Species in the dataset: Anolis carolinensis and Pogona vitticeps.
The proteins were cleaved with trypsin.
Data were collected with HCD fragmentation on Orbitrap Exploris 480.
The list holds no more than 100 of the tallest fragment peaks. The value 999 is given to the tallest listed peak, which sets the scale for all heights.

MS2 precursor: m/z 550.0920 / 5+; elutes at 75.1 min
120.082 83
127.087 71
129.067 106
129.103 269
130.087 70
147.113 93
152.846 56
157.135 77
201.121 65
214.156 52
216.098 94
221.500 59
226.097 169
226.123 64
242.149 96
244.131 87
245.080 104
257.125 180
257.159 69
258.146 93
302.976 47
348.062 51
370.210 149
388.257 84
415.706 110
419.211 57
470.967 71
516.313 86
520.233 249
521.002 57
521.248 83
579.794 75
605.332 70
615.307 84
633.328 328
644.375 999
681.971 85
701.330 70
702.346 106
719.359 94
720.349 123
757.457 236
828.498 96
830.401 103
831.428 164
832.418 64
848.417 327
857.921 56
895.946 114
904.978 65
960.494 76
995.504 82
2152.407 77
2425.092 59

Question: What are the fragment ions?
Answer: y1 147.113 | y3 388.257 | y4 516.313 | y6 644.375 | y7 757.457 | y8 828.498 | b2 244.131 | b4 520.233 | b5 633.328 | b6 720.349 | b7 848.417 | b14++ 831.428 | b15++ 895.946 | b17++ 995.504 | y1-H2O 129.103 | y1-NH3 130.087 | y2-NH3 258.146 | b5-H2O 615.307 | b6-H2O 702.346 | b7-H2O 830.401 | b7-H2O++ 415.706 | b10-H2O++ 579.794 | a5 605.332 | internal-GA 129.067 | internal-QL-CO 214.156 | internal-SQ 216.098 | internal-QL 242.149 | internal-ED 245.080 | internal-GAQ 257.125 | internal-QLQ 370.210 | F immonium 120.082

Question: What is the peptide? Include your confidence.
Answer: KDFEISQLQSKIEDEQALGAQLQK
Match probability: 0.99

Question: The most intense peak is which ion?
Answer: The signal at m/z 644.375 corresponds to y6, namely the last 6 residues (GAQLQK), charge 1+.

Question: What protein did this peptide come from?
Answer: Myosin-4-like (LOC110075078, A0A6J0SZ37, Pogona vitticeps), residues 1086 to 1109 (not unique: other genes encoding it, 2).